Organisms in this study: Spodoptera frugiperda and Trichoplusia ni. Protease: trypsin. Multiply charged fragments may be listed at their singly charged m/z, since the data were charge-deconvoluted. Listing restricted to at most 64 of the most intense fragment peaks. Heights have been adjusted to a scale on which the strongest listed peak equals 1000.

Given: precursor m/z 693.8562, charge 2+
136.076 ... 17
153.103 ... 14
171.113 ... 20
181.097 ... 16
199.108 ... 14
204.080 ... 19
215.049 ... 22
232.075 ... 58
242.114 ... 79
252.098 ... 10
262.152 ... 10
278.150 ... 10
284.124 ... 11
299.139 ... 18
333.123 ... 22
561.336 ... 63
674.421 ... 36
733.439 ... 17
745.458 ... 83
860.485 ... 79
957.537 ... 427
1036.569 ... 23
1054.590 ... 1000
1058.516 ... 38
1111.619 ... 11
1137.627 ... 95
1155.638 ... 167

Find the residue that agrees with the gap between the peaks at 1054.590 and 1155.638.
The residue matching the gap of 101.048 is threonine (T), residue mass 101.048.

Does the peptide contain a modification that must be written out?
Yes, it carries carbamidomethylation on C2.

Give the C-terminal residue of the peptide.
Arginine, i.e. R.

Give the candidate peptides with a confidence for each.
AC[Carbamidomethyl]TPPDAISLVSR
Assignment confidence: 0.99

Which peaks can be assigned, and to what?
1054.59 is y10; 957.54 is y9; 1155.64 is y11; 1137.63 is y11-H2O; 745.46 is y7; 860.49 is y8; 561.34 is y5; 232.08 is b2; 674.42 is y6; 333.12 is b3; 171.11 is int(TP-CO); 204.08 is a2; 181.10 is int(TP-H2O); 199.11 is int(TP); 284.12 is int(PDA); 262.15 is y2

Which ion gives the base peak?
m/z 1054.590 is assigned as y10, that is, the last 10 residues (PPDAISLVSR), charge 1+.

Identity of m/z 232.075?
mz=232.075; ion=b2; description=the first 2 residues (AC), charge 1+